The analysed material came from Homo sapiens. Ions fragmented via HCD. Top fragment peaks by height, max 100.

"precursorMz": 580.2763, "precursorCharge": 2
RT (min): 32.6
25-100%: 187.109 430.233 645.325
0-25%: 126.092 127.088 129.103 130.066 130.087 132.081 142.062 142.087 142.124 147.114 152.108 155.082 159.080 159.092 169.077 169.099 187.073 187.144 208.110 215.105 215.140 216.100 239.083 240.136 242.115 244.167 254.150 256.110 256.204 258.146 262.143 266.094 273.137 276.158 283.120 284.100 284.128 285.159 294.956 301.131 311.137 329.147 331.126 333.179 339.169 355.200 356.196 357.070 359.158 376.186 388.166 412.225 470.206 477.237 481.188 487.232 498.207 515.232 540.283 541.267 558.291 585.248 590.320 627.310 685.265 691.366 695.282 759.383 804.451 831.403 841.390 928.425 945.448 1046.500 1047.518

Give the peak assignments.
147.114  y1
276.158  y2
333.179  y3
430.233  y4
558.291  y5
645.325  y6
831.403  y7
945.448  y8
215.105  b2
329.147  b3
515.232  b4
129.103  y1-18
130.087  y1-17
258.146  y2-18
412.225  y4-18
540.283  y5-18
541.267  y5-17
627.310  y6-18
928.425  y8-17
311.137  b3-18
498.207  b4-17
187.109  a2
487.232  a4
127.088  internal PG-28
155.082  internal PG
159.080  internal GE-28
187.073  internal GE
216.100  internal SQ
273.137  internal NW-28
284.128  internal PGE
301.131  internal NW
388.166  internal NWS
159.092  imm(W)

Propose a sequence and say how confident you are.
DVNWSQPGEK (firm, 99%)

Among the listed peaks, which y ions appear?
y1, y2, y3, y4, y5, y6, y7 and y8.

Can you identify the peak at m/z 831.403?
mz=831.403; ion=y7; description=the last 7 residues (WSQPGEK), charge 1+

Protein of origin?
Phosphatidylinositol-binding clathrin assembly protein (PICALM, Q13492), residues 561 to 570.